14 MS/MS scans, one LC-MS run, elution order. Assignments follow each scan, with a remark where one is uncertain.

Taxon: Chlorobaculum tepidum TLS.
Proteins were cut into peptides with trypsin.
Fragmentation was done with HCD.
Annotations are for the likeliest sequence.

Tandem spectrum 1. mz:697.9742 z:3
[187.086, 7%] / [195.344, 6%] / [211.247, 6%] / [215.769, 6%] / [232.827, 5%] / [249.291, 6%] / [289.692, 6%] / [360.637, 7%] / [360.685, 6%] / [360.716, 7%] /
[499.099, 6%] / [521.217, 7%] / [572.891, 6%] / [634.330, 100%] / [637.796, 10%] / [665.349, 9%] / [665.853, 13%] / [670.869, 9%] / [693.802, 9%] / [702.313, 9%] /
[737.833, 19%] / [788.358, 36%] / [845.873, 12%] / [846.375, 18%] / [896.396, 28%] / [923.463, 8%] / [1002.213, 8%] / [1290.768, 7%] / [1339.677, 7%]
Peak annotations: y11^2 at 637.796, y12-NH3^2 at 693.802, y12^2 at 702.313, y14^2 at 788.358, y15^2 at 845.873, y15^2+i at 846.375, y16^2 at 896.396
Ranking:
  GGWTDTAENNASNRENAER - 90%
PTMs: none; Precursor error: +0.3 ppm; Explained intensity: 32%; Backbone bonds with an ion: 5 of 18; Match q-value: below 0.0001

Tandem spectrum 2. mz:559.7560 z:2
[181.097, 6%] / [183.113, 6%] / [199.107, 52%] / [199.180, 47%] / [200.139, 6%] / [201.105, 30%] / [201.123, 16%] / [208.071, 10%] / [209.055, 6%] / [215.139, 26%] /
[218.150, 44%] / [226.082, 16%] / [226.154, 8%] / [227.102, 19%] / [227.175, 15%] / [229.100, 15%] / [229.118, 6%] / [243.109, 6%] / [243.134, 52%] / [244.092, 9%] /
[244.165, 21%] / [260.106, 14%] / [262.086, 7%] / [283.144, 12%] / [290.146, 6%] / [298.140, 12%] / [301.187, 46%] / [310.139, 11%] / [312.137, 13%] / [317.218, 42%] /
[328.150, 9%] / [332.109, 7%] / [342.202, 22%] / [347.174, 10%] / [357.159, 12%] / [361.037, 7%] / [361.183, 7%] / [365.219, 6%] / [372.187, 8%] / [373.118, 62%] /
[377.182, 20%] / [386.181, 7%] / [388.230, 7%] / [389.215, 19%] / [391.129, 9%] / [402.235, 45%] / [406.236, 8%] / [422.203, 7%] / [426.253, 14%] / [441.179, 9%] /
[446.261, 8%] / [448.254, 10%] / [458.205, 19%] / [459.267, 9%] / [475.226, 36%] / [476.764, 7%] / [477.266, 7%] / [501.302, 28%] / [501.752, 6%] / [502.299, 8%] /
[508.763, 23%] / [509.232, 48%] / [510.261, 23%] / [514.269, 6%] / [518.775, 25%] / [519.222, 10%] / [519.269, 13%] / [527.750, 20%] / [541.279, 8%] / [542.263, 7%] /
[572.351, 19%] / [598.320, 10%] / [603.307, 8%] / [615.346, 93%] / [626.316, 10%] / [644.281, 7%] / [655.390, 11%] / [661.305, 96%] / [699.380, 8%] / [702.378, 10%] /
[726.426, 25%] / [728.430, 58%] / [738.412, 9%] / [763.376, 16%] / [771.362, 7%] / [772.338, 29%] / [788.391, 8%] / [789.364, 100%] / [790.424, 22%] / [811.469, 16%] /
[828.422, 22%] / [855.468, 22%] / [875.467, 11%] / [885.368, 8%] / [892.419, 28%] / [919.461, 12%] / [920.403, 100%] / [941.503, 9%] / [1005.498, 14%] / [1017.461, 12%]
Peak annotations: b2-H2O at 181.097, b2 at 199.107, y2 at 290.146, b3-H2O at 312.137, internal-PMQ at 357.159, y3 at 361.183, y6-H2O^2 at 386.181, b4-NH3 at 441.179, b4 at 458.205, y4 at 475.226, y8^2 at 509.232, b5 at 644.281, y5 at 661.305, y6-NH3 at 772.338, y6 at 789.364, y7 at 920.403, y8 at 1017.461
Ranking:
  TPMQWNADR - 99%
PTMs: none; Precursor error: -0.0 ppm; Explained intensity: 28%; Backbone bonds with an ion: 7 of 8; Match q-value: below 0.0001
Further peaks fit a co-eluting peptide: ENM[Oxidation]INVTGPK (2+, m/z 559.78): b2 at 244.092, y2 at 244.165, y3 at 301.187, b3 at 391.129, y4 at 402.235, y5 at 501.302, y6 at 615.346, y7 at 728.430, y8 at 875.467

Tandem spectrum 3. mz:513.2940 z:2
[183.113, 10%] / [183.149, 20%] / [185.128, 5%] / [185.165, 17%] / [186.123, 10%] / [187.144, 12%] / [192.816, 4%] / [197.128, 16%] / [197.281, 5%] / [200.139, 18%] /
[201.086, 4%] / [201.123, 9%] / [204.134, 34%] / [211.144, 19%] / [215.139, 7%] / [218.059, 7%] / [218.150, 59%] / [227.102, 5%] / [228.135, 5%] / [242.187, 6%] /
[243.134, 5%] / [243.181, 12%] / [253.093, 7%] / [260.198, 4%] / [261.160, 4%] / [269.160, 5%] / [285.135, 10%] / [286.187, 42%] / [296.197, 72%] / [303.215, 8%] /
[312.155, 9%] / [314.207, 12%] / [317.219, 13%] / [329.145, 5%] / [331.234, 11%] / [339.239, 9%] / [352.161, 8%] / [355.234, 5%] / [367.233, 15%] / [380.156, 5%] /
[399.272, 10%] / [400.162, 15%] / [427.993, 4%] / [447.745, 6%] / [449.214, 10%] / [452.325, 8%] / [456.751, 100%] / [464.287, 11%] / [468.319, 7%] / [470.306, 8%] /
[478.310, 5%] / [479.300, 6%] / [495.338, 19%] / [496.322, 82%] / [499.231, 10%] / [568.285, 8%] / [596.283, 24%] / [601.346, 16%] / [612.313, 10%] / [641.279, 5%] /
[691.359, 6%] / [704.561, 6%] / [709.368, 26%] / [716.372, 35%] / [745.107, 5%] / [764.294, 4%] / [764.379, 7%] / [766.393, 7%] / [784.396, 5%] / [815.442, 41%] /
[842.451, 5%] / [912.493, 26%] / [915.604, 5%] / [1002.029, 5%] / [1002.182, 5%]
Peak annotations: a2 at 183.149, y2-H2O at 186.123, y2 at 204.134, b2 at 211.144, internal-PVD at 312.155, y3 at 317.219, internal-VDH at 352.161, internal-DHF at 400.162, y8-H2O^2 at 447.745, internal-PVDH at 449.214, y8^2 at 456.751, y4 at 464.287, internal-VDHF at 499.231, internal-PVDHF at 596.283, y5 at 601.346, b6-H2O at 691.359, b6 at 709.368, y6 at 716.372, y7 at 815.442, y8 at 912.493
Ranking:
  LPVDHFIGK - 99%
PTMs: none; Precursor error: +2.8 ppm; Explained intensity: 41%; Backbone bonds with an ion: 7 of 8; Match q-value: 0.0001

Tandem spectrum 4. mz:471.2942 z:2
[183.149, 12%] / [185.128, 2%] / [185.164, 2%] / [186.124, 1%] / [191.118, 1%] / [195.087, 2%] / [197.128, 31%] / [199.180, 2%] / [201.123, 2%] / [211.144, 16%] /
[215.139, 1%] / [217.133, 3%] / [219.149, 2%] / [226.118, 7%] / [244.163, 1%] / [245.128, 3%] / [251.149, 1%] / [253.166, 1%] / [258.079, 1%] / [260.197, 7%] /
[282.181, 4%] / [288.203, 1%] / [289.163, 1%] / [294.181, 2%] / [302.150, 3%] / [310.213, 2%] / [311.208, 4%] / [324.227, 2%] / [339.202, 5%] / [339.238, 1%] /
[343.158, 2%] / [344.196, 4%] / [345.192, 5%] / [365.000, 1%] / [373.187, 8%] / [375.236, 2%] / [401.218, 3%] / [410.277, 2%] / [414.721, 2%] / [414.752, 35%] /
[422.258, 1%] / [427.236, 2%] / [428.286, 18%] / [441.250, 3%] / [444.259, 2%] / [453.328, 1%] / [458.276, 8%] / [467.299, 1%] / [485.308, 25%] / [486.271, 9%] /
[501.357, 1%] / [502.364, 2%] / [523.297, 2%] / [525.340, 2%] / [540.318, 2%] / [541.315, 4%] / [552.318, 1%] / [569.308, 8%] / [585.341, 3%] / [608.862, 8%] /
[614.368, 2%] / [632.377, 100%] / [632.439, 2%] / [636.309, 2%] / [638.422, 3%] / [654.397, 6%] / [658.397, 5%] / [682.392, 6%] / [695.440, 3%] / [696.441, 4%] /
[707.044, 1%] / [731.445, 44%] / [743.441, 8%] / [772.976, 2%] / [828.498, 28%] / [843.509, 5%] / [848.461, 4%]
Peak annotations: a2 at 183.149, internal-AL at 185.128, internal-PV at 197.128, b2 at 211.144, internal-GPA at 226.118, y2 at 260.197, internal-PAL at 282.181, internal-FGP at 302.150, b3 at 310.213, internal-GPAL at 339.202, internal-PVF at 344.196, internal-FGPA at 373.187, internal-PVFG at 401.218, y4-H2O at 410.277, y8^2 at 414.752, y4 at 428.286, y5 at 485.308, internal-PVFGPA at 569.308, y6 at 632.377, a7 at 654.397, b7 at 682.392, y7 at 731.445, y8 at 828.498
Ranking:
  IPVFGPALK - 99%
PTMs: none; Precursor error: -0.8 ppm; Explained intensity: 73%; Backbone bonds with an ion: 6 of 8; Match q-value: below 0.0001

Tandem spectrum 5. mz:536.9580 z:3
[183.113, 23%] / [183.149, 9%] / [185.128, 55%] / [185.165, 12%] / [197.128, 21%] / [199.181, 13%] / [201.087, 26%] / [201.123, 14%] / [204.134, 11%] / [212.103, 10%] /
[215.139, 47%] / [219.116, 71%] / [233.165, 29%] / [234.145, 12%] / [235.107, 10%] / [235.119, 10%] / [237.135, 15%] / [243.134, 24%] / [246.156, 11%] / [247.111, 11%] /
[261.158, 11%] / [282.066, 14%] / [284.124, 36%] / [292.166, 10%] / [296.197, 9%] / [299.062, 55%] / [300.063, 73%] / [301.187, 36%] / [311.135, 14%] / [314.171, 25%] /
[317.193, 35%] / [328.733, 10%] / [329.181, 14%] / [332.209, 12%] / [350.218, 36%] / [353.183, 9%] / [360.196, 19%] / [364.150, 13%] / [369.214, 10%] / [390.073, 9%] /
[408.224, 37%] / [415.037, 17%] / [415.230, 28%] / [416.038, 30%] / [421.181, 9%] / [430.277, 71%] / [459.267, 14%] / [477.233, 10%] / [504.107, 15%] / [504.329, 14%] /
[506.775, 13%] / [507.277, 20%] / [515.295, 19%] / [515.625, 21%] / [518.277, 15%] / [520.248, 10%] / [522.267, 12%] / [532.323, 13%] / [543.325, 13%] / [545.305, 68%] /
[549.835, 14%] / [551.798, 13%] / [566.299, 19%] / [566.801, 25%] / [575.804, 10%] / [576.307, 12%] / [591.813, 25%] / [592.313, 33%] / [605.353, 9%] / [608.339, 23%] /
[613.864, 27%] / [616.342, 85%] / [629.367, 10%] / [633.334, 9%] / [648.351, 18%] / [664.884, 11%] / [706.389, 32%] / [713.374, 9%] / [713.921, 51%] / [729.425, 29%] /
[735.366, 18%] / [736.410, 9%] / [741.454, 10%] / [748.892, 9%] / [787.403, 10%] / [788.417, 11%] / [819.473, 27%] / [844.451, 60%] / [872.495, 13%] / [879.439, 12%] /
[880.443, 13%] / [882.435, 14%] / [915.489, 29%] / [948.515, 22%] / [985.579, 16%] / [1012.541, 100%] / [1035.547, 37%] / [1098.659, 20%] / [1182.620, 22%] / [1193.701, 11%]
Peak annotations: b2 at 185.128, y2 at 204.134, y3 at 301.187, b3 at 314.171, y4 at 415.230, y9^2 at 518.277, y5 at 543.325, y10^2 at 591.813, y10^2+i at 592.313, y11^2 at 648.351, y6 at 706.389, y7 at 819.473, y8 at 948.515, y9 at 1035.547, y10 at 1182.620
Ranking:
  LAEIFSELYKNPGK - 99%
PTMs: none; Precursor error: -2.3 ppm; Explained intensity: 18%; Backbone bonds with an ion: 11 of 13; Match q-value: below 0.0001
Further peaks fit a co-eluting peptide: M[Oxidation]VLVHPADIADIAAR (3+, m/z 536.62): y2 at 246.156, b2 at 247.111, y3 at 317.193, b3 at 360.196, y4 at 430.277, b4 at 459.267, y5 at 545.305, y6 at 616.342, y7 at 729.425, y8 at 844.451, b8 at 879.439, y9 at 915.489, y10 at 1012.541

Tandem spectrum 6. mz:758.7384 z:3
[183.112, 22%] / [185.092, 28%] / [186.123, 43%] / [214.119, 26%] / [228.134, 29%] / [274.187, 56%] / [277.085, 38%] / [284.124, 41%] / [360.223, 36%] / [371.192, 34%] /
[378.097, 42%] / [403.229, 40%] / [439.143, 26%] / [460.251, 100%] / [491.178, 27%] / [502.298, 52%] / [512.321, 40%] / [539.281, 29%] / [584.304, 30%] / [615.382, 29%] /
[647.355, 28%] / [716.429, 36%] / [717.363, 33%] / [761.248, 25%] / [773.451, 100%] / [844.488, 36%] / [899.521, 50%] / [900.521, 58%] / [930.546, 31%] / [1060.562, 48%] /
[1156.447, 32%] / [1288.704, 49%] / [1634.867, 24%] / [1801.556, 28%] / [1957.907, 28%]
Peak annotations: b2 at 186.123, internal-DDM[Oxidation] at 378.097, y4 at 403.229, internal-DDM[Oxidation]I at 491.178, y5 at 502.298, b5 at 512.321, y6 at 615.382, y7 at 716.429, y8 at 773.451, y9 at 844.488, y11 at 1060.562
Ranking:
  GKNVLLVDDM[Oxidation]IDTAGTIVNAAK - 90%
PTMs: oxidation on M10; Precursor error: -0.1 ppm; Explained intensity: 36%; Backbone bonds with an ion: 9 of 21; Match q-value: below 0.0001

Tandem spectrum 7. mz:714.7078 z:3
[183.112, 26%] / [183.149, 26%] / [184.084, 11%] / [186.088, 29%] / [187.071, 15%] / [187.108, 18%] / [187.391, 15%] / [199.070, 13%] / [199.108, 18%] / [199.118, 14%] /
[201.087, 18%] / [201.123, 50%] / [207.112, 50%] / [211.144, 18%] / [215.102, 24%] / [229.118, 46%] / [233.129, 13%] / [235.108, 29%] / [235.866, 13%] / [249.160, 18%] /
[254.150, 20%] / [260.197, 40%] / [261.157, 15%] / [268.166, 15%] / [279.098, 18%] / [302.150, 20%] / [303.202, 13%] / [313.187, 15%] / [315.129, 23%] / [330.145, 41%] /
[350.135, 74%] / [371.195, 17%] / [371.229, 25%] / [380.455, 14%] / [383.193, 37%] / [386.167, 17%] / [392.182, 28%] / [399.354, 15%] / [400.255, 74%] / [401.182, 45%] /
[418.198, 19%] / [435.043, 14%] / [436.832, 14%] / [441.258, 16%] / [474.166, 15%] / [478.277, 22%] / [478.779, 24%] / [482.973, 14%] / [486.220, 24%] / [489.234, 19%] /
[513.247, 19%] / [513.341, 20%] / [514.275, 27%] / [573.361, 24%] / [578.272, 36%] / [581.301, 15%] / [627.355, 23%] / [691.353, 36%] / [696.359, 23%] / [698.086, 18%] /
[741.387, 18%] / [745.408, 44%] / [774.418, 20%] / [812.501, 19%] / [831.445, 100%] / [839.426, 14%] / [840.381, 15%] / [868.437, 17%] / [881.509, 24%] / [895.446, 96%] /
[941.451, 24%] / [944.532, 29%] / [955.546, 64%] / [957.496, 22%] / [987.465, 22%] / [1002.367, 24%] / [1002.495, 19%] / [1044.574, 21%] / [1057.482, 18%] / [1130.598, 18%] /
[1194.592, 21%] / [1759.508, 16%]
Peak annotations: a2 at 201.123, b2 at 229.118, y2 at 260.197, y3-H2O at 371.229, b3 at 392.182, y9^2 at 478.277, y9^2+i at 478.779, y5 at 573.361, y7 at 745.408, b7-NH3 at 840.381, b17-H2O^2 at 868.437, y9 at 955.546, y18^2 at 957.496
Ranking:
  IDYINTHGTATPLGDLAEIK - 90%
PTMs: none; Precursor error: +0.5 ppm; Explained intensity: 20%; Backbone bonds with an ion: 6 of 19; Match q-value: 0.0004
Further peaks fit a co-eluting peptide: AYDALGFLGM[Oxidation]AQR (2+, m/z 714.85): b2 at 235.108, b3 at 350.135, y5 at 578.272, y6 at 691.353, y8 at 895.446, y11 at 1194.592

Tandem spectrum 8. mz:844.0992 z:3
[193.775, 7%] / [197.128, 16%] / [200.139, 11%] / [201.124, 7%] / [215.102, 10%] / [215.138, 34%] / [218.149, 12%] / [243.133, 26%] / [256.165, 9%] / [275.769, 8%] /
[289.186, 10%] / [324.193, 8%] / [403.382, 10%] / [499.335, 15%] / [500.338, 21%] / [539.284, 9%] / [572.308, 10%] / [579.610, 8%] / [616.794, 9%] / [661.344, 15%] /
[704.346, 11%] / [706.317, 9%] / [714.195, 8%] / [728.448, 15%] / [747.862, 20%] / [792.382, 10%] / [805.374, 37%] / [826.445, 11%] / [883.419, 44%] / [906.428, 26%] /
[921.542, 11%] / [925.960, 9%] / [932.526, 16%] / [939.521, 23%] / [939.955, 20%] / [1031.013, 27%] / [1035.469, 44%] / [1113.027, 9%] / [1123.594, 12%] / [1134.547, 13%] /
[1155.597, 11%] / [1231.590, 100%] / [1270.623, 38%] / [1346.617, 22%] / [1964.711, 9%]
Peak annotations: y2-H2O at 200.139, y2-NH3 at 201.124, y2 at 218.149, y3 at 289.186, y5 at 539.284, b13^2 at 704.346, b14^2 at 747.862, b15^2 at 805.374, b17^2 at 883.419, y9 at 921.542, b9 at 939.521, b18^2 at 939.955, b20-H2O^2 at 1031.013, b21-NH3^2 at 1113.027, y11 at 1123.594, b11 at 1155.597, b12 at 1270.623
Ranking:
  IGAIREALDESDHSDVGILSYAAK - 90%
PTMs: none; Precursor error: +1.8 ppm; Explained intensity: 38%; Backbone bonds with an ion: 11 of 23; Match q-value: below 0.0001

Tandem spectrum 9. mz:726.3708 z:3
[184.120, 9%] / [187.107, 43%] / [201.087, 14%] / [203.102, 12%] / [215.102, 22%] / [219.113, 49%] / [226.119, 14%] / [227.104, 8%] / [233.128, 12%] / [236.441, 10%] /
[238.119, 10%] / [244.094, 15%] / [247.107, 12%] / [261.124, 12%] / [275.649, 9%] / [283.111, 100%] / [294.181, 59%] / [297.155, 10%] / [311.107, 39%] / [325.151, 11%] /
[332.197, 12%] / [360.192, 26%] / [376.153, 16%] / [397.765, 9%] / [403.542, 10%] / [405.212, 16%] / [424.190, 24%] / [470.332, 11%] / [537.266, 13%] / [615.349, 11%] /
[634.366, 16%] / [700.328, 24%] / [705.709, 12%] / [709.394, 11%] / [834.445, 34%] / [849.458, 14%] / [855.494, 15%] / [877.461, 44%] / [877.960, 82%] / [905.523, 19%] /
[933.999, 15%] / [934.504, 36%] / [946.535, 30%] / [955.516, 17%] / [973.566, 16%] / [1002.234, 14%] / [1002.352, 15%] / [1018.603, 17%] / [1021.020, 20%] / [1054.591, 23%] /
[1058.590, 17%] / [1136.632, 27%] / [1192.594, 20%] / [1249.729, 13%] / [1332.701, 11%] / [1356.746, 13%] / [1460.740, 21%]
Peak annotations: b2-CH4SO at 247.107, a2 at 283.111, y2 at 294.181, b2 at 311.107, b3-CH4SO at 360.192, y3-H2O at 405.212, b3 at 424.190, y4 at 537.266, y5 at 700.328, y15^2 at 877.461, y15^2+i at 877.960, y16^2 at 933.999, b13-NH3 at 1460.740
Ranking:
  M[Oxidation]YLSGEVDRVVLVYNEFK - 90%
PTMs: oxidation on M1; Precursor error: +1.4 ppm; Explained intensity: 39%; Backbone bonds with an ion: 5 of 17; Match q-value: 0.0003

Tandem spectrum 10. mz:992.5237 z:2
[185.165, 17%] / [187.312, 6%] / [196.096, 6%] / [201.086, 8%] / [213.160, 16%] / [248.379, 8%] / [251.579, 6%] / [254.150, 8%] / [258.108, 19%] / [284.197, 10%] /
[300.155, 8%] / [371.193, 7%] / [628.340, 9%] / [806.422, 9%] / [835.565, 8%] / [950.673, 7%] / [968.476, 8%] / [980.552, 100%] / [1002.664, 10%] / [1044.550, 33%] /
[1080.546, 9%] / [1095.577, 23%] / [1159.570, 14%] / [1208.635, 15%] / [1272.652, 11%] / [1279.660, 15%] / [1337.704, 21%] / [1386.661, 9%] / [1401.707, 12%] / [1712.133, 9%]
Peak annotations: a2 at 185.165, b2 at 213.160, internal-AEG at 258.108, b3 at 284.197, internal-VAE at 300.155, internal-AEGI at 371.193, y6-CH4SO at 628.340, y10-CH4SO at 980.552, y10 at 1044.550, y11-CH4SO at 1095.577, y11 at 1159.570, y12 at 1272.652, y13-CH4SO at 1337.704, y13 at 1401.707
Ranking:
  LVAEGIEIDPAALGLEAM[Oxidation]R - 90%
PTMs: oxidation on M18; Precursor error: -0.9 ppm; Explained intensity: 68%; Backbone bonds with an ion: 6 of 18; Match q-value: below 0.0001

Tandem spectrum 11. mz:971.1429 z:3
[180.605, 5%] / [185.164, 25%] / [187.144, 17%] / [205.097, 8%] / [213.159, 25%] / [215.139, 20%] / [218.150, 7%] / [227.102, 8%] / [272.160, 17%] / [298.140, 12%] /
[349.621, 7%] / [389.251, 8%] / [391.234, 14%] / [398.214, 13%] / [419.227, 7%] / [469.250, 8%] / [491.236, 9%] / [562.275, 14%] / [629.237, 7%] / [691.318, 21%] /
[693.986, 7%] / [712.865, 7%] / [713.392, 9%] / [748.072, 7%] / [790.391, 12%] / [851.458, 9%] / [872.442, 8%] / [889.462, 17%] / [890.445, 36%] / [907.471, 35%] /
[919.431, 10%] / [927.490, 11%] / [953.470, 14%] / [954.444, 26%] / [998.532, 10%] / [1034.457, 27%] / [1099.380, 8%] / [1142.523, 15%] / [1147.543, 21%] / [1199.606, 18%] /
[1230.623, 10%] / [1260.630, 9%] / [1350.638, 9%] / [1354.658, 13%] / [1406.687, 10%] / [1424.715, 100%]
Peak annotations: a2 at 185.164, b2 at 213.159, internal-PEA at 298.140, y5 at 491.236, y6 at 562.275, y7 at 691.318, y8 at 790.391, y9 at 919.431, y10 at 1034.457, y11 at 1147.543, y12 at 1260.630, b12 at 1354.658, y26^2 at 1406.687
Ranking:
  VILTSDNPRDENPEAILDEVEAGMAGR - 90%
PTMs: none; Precursor error: +1.4 ppm; Explained intensity: 29%; Backbone bonds with an ion: 11 of 26; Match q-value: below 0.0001

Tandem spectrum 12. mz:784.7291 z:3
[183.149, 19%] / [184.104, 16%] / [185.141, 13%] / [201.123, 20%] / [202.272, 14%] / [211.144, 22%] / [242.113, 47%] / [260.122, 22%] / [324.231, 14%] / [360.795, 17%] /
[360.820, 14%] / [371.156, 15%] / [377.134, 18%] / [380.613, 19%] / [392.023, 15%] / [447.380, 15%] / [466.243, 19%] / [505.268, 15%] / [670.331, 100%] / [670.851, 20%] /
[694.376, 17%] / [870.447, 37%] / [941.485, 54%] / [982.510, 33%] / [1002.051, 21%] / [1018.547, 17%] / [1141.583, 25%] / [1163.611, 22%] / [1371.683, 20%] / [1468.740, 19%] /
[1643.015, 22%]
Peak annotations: internal-SL at 201.123, b3-H2O at 242.113, b3 at 260.122, b4-H2O at 371.156, y4 at 466.243, y6 at 670.331, y8 at 870.447, y9 at 941.485, y19^2 at 982.510, y13 at 1371.683
Ranking:
  STAEPPVEGLTESLASLGFSFGR - 90%
PTMs: none; Precursor error: +0.4 ppm; Explained intensity: 49%; Backbone bonds with an ion: 7 of 22; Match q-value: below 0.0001

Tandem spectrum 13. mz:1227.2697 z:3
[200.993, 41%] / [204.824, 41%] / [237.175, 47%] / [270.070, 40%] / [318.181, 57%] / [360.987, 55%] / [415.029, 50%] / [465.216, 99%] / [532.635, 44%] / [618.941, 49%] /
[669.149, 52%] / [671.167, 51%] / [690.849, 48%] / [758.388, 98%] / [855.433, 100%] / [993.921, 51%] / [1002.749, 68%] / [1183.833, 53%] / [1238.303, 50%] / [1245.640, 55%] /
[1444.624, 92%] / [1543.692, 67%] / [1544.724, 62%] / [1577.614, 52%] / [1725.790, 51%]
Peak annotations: b3 at 318.181, b4 at 465.216, b7 at 758.388, b8 at 855.433, y13 at 1444.624, y14 at 1543.692
Ranking:
  FGLM[Oxidation]PPVPLNAEELNAVAAWVWDQNTGGNWGPGR - 60%

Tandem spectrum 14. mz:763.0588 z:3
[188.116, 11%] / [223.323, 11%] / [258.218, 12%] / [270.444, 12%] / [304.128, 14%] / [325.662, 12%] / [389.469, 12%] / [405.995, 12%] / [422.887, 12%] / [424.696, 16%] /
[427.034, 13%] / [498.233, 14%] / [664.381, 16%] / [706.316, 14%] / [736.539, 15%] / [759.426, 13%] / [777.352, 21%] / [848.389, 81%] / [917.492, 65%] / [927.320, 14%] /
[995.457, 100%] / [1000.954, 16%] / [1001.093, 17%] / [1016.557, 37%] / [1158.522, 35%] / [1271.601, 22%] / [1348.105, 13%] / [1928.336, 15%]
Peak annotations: b8^2 at 424.696, b9^2 at 498.233, b6 at 706.316, y7 at 759.426, b7 at 777.352, b8 at 848.389, y9 at 917.492, b9 at 995.457, y10 at 1016.557, b10 at 1158.522, b11 at 1271.601
Ranking:
  HDNLPEAAFYLVGTIEEAVAK - 90%
PTMs: none; Precursor error: +0.6 ppm; Explained intensity: 65%; Backbone bonds with an ion: 8 of 20; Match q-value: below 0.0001